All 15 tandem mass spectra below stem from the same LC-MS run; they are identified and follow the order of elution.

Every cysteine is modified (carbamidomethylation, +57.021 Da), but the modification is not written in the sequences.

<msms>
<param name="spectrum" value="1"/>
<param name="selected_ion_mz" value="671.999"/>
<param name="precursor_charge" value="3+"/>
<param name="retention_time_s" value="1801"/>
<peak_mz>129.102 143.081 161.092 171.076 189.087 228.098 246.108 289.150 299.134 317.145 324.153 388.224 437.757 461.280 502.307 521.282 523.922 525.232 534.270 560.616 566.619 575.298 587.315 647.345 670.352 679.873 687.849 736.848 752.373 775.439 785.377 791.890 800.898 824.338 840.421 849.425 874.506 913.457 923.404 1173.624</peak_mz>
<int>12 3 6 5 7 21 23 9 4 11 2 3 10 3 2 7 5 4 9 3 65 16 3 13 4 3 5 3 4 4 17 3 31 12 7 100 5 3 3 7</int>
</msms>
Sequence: TSGAPPESNPSDVKGEGTRK [99%]
Identified fragments: [(129.102, "y1-H2O"), (161.092, "a2"), (171.076, "b2-H2O"), (189.087, "b2"), (228.098, "b3-H2O"), (246.108, "b3"), (289.150, "a4"), (299.134, "b4-H2O"), (317.145, "b4"), (324.153, "internal PPE"), (388.224, "y7++"), (437.757, "y8++"), (461.280, "y4"), (525.232, "internal PPESN"), (587.315, "y11++"), (647.345, "y6"), (687.849, "y13++"), (752.373, "y14++"), (775.439, "y7"), (791.890, "y15-H2O++"), (800.898, "y15++"), (824.338, "b9-NH3"), (840.421, "y16-H2O++"), (849.425, "y16++"), (874.506, "y8"), (913.457, "y18++"), (1173.624, "y11")]

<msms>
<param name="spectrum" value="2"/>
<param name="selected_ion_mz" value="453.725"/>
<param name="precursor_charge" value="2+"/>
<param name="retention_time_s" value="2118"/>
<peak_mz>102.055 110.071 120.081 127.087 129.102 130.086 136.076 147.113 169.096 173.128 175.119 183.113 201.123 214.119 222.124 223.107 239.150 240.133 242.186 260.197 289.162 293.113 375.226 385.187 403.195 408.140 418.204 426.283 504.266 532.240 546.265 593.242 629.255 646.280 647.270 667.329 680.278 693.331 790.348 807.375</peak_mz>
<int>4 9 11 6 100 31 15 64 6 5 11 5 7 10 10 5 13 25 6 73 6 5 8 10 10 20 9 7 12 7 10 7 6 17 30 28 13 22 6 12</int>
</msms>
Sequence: VNFQENR [90%]
Identified fragments: [(102.055, "Imm-E"), (120.081, "Imm-F"), (175.119, "y1"), (214.119, "b2"), (289.162, "y2"), (418.204, "y3"), (546.265, "y4"), (693.331, "y5"), (790.348, "y6-NH3"), (807.375, "y6")]

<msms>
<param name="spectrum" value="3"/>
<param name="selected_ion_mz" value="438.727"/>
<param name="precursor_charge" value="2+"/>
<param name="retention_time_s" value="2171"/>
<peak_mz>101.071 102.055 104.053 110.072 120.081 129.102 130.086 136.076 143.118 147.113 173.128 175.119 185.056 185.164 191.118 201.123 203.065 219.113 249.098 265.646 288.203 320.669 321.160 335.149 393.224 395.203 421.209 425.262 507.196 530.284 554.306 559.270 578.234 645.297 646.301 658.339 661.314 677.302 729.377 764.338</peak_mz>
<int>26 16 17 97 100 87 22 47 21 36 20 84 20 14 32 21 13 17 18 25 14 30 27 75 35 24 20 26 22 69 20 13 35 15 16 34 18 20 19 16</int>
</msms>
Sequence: FAQHAFR [98%]
Identified fragments: [(101.071, "Imm-Q"), (110.072, "Imm-H"), (120.081, "Imm-F"), (175.119, "y1"), (191.118, "a2"), (219.113, "b2"), (265.646, "y4++"), (321.160, "y5-NH3++"), (393.224, "y3"), (530.284, "y4"), (658.339, "y5"), (729.377, "y6")]

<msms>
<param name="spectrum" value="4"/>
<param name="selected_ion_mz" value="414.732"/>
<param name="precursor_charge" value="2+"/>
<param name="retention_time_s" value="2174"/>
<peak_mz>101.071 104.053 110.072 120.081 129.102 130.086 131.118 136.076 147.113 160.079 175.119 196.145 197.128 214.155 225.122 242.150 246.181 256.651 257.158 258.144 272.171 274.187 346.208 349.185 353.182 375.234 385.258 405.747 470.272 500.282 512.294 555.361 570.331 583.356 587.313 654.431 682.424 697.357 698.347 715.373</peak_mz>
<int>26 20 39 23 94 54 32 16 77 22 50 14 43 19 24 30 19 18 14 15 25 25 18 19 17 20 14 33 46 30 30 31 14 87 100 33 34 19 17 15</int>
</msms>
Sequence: LQSPEVR [99%]
Identified fragments: [(101.071, "Imm-Q"), (175.119, "y1"), (214.155, "a2"), (225.122, "b2-NH3"), (242.150, "b2"), (257.158, "y2-NH3"), (274.187, "y2"), (349.185, "y6-H2O++"), (500.282, "y4"), (587.313, "y5"), (697.357, "y6-H2O"), (698.347, "y6-NH3"), (715.373, "y6")]

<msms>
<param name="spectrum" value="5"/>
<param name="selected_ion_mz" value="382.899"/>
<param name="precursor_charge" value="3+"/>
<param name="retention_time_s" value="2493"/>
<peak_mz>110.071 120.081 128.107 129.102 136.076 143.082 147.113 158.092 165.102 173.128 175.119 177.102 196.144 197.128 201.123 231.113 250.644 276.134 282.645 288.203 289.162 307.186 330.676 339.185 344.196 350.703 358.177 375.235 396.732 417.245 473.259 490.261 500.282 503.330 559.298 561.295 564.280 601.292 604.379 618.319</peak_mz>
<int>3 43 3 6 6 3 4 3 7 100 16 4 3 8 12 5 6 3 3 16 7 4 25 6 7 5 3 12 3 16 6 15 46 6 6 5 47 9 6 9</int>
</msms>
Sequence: QILSTTTVRK [90%]
Identified fragments: [(129.102, "y1-H2O"), (147.113, "y1"), (396.732, "y7++"), (503.330, "y4"), (604.379, "y5")]

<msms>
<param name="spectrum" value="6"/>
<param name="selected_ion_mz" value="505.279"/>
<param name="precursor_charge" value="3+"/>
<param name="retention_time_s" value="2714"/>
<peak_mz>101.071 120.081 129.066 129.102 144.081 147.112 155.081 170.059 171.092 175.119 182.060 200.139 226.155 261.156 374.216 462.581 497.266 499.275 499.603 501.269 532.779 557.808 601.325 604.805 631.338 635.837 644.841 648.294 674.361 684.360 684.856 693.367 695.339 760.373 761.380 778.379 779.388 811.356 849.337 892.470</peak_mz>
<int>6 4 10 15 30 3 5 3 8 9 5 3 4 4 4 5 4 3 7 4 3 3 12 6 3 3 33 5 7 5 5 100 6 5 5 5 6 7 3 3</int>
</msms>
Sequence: KPSSLGNRPSAPFR [99%]
Identified fragments: [(120.081, "Imm-F"), (175.119, "y1"), (226.155, "b2"), (462.581, "y13+++"), (499.275, "p-H2O+++"), (499.603, "p-NH3+++"), (501.269, "y9++"), (557.808, "y10++"), (601.325, "y11++"), (635.837, "y12-H2O++"), (644.841, "y12++"), (674.361, "y6"), (684.360, "b7"), (684.856, "y13-NH3++"), (693.367, "y13++")]

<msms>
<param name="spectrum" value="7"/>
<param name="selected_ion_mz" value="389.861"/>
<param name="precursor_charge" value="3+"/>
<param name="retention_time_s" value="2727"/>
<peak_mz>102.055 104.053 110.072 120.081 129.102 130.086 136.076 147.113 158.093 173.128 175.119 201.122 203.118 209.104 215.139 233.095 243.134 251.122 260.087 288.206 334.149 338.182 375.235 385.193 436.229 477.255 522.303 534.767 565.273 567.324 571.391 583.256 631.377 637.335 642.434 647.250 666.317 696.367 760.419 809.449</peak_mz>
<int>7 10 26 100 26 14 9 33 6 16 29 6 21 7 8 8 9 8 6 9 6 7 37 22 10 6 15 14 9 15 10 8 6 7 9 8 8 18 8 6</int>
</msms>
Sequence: FMEENEKLK [90%]
Identified fragments: [(102.055, "Imm-E"), (104.053, "Imm-M"), (120.081, "Imm-F"), (129.102, "y1-H2O"), (130.086, "y1-NH3"), (147.113, "y1"), (251.122, "a2"), (436.229, "y7-H2O++"), (631.377, "y5"), (760.419, "y6")]
Likely also present: RNNM[+15.9949]DFSIR, 3+, precursor 390.19. Ions: y1 175.119, y2 288.206, y3 375.235, b3 385.193, y4 522.303, y5 637.335

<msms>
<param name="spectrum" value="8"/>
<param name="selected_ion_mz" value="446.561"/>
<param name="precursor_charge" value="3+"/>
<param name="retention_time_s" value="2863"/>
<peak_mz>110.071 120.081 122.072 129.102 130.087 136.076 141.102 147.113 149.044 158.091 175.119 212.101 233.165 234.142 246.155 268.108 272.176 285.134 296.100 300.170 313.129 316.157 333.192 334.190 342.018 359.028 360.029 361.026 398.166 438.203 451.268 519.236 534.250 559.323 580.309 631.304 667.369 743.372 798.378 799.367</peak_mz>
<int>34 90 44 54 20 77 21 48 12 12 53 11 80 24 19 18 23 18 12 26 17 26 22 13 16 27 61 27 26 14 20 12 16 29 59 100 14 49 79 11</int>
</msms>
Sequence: SKSDTPYLAEAR [90%]
Identified fragments: [(136.076, "Imm-Y"), (158.091, "y1-NH3"), (175.119, "y1"), (246.155, "y2"), (438.203, "b8-NH3++"), (519.236, "b5"), (559.323, "y5")]

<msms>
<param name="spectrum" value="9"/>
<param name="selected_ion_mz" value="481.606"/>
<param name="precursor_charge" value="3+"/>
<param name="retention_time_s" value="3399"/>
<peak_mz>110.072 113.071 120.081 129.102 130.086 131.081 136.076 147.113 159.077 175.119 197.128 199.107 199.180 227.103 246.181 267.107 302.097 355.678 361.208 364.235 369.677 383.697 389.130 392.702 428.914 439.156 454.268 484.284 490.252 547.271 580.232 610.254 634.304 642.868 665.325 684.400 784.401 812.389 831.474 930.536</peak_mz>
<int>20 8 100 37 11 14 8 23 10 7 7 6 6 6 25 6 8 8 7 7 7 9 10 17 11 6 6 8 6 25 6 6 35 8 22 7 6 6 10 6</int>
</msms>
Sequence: GTPEKVFTVSHIK [99%]
Identified fragments: [(110.072, "Imm-H"), (120.081, "Imm-F"), (129.102, "y1-H2O"), (130.086, "y1-NH3"), (131.081, "a2"), (147.113, "y1"), (159.077, "b2"), (199.107, "internal TP"), (227.103, "internal PE"), (428.914, "y11+++"), (454.268, "internal PEKV"), (484.284, "y4"), (642.868, "y11++"), (684.400, "y6"), (831.474, "y7"), (930.536, "y8")]

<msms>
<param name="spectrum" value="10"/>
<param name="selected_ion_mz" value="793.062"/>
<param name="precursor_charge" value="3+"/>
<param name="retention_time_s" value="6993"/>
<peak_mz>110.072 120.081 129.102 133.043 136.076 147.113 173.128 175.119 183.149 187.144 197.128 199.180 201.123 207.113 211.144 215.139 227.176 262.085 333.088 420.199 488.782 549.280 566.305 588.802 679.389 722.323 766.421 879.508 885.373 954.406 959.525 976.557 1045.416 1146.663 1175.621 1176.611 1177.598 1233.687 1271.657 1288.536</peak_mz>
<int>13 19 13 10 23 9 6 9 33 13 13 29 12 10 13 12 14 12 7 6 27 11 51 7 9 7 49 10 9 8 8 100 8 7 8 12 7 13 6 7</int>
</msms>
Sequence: ILGDCYYCVSGLPISLPNHAK [99%]
Identified fragments: [(110.072, "Imm-H"), (129.102, "y1-H2O"), (133.043, "Imm-C(cam)"), (136.076, "Imm-Y"), (147.113, "y1"), (183.149, "internal LP-CO"), (199.180, "a2"), (201.123, "y2-NH3"), (211.144, "internal LP"), (227.176, "b2"), (333.088, "internal GDC"), (420.199, "internal PNHA"), (488.782, "y9++"), (549.280, "y5-NH3"), (566.305, "y5"), (679.389, "y6"), (722.323, "b6"), (766.421, "y7"), (879.508, "y8"), (885.373, "b7"), (959.525, "y9-NH3"), (976.557, "y9"), (1045.416, "b8"), (1146.663, "y11"), (1233.687, "y12"), (1288.536, "b11")]

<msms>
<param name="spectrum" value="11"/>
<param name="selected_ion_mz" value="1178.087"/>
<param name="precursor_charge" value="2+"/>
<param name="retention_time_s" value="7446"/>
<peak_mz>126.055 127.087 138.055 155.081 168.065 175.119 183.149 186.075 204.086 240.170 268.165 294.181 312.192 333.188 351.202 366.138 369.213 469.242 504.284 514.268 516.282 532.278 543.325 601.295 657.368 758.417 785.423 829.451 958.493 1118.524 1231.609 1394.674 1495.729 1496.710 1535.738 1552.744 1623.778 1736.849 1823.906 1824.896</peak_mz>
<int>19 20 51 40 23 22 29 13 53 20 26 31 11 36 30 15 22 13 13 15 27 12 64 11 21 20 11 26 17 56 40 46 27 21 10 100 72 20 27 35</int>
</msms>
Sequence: GPITYSLAGTYICEATNPIGTR [99%]
Identified fragments: [(127.087, "a2"), (155.081, "b2"), (175.119, "y1"), (240.170, "a3"), (268.165, "b3"), (294.181, "internal PIT-H2O"), (312.192, "internal PIT"), (333.188, "y3"), (351.202, "b4-H2O"), (369.213, "b4"), (504.284, "a5"), (514.268, "b5-H2O"), (532.278, "b5"), (543.325, "y5"), (601.295, "b6-H2O"), (657.368, "y6"), (758.417, "y7"), (785.423, "b8-H2O"), (829.451, "y8"), (958.493, "y9"), (1118.524, "y10"), (1231.609, "y11"), (1394.674, "y12"), (1495.729, "y13"), (1552.744, "y14"), (1623.778, "y15"), (1736.849, "y16"), (1823.906, "y17"), (1824.896, "y17 isotope")]

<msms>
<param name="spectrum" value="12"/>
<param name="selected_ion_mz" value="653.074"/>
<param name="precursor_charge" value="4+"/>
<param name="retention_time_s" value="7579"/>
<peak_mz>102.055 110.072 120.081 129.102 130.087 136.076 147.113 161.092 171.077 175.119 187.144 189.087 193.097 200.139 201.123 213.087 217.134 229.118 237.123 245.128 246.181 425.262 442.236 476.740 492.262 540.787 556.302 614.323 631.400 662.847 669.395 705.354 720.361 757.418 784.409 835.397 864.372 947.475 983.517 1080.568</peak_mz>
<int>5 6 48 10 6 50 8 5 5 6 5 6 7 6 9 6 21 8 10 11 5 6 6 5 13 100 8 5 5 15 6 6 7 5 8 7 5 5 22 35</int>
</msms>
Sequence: STEATLSFGYLDPFPPEERPEVK [90%]
Identified fragments: [(102.055, "Imm-E"), (120.081, "Imm-F"), (129.102, "y1-H2O"), (130.087, "y1-NH3"), (136.076, "Imm-Y"), (147.113, "y1"), (161.092, "a2"), (171.077, "b2-H2O"), (189.087, "b2"), (201.123, "internal LS"), (213.087, "internal DP"), (217.134, "internal PF-CO"), (229.118, "internal LD"), (245.128, "internal PF"), (246.181, "y2"), (442.236, "y11+++"), (492.262, "y8++"), (540.787, "y9++"), (614.323, "y10++"), (662.847, "y11++"), (720.361, "y12++"), (757.418, "y6"), (983.517, "y8"), (1080.568, "y9")]

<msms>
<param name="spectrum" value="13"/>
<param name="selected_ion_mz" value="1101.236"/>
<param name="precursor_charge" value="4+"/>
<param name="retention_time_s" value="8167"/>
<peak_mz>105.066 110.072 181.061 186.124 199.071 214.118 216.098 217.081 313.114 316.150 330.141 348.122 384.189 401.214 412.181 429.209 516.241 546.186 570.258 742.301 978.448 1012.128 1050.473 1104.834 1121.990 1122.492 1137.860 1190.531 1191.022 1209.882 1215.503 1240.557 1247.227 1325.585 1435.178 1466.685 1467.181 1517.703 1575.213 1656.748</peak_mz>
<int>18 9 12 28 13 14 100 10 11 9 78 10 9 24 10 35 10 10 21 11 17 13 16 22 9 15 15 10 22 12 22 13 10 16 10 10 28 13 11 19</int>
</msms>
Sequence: SQNVSMESEVYDTPENIVHGSGSQLFDHVAECLGDFM[+15.9949]EK [90%]
Identified fragments: [(110.072, "Imm-H"), (186.124, "internal NV-CO"), (199.071, "b2-NH3"), (214.118, "internal NV"), (216.098, "b2"), (217.081, "internal ES"), (313.114, "b3-NH3"), (316.150, "internal SEV"), (330.141, "b3"), (348.122, "internal SME"), (401.214, "a4"), (412.181, "b4-NH3"), (429.209, "b4"), (516.241, "b5"), (570.258, "y4"), (742.301, "y6"), (1121.990, "y20++"), (1122.492, "y20++ isotope"), (1215.503, "y10")]

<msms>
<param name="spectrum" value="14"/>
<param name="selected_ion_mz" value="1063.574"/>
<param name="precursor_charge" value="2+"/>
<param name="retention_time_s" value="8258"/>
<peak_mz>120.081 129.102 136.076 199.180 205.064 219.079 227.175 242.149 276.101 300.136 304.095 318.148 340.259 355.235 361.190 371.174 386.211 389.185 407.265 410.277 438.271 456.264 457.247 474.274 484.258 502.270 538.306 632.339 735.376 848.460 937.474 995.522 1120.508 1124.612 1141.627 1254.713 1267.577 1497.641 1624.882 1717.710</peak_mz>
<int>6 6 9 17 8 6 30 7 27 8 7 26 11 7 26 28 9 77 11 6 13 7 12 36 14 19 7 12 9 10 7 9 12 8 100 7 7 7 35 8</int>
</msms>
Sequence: IGM[+15.9949]AIPAMAIPPVIMNTLEK [90%]
Identified fragments: [(129.102, "y1-H2O"), (205.064, "internal GM[+15.9949]"), (219.079, "internal M[+15.9949]A"), (276.101, "internal GM[+15.9949]A"), (300.136, "b3-H2O"), (318.148, "b3"), (361.190, "a4"), (371.174, "b4-H2O"), (389.185, "b4"), (407.265, "internal IPPV"), (438.271, "b5-CH4SO"), (474.274, "a5"), (484.258, "b5-H2O"), (502.270, "b5"), (538.306, "internal PPVIM"), (735.376, "y6"), (848.460, "y7"), (1124.612, "y10-NH3"), (1141.627, "y10"), (1254.713, "y11"), (1624.882, "y15")]

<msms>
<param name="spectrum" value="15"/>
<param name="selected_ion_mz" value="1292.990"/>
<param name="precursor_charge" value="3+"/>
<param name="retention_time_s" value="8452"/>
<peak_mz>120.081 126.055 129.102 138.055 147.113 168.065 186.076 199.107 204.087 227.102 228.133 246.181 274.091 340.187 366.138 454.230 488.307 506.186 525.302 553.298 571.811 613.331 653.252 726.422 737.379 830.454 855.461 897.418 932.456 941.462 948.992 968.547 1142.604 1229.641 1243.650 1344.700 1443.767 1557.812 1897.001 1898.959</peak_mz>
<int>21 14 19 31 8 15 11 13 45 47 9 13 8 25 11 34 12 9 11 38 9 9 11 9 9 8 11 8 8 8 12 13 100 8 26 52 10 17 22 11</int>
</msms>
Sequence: ELKQENIINFFEDNFVPEINVTTPSQNEVLEVK [90%]
Identified fragments: [(120.081, "Imm-F"), (129.102, "y1-H2O"), (147.113, "y1"), (199.107, "internal TP"), (227.102, "internal PE"), (228.133, "internal NI"), (246.181, "y2"), (340.187, "internal PEI"), (454.230, "internal PEIN"), (488.307, "y4"), (506.186, "internal FEDN"), (553.298, "internal PEINV"), (571.811, "y10++"), (613.331, "y11-H2O++"), (830.454, "y7"), (855.461, "b7"), (932.456, "b15-H2O++"), (941.462, "b15++"), (948.992, "y17++"), (968.547, "b8"), (1142.604, "y10"), (1229.641, "b10"), (1243.650, "y11"), (1344.700, "y12"), (1443.767, "y13"), (1557.812, "y14"), (1897.001, "y17")]

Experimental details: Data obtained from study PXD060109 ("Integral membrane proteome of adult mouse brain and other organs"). This sample is of Mus musculus origin. The sample: genotype: wild type; material: forebrain; extract: integral membrane fraction (carbonate-extracted); time: adult. Proteins were cut into peptides with trypsin.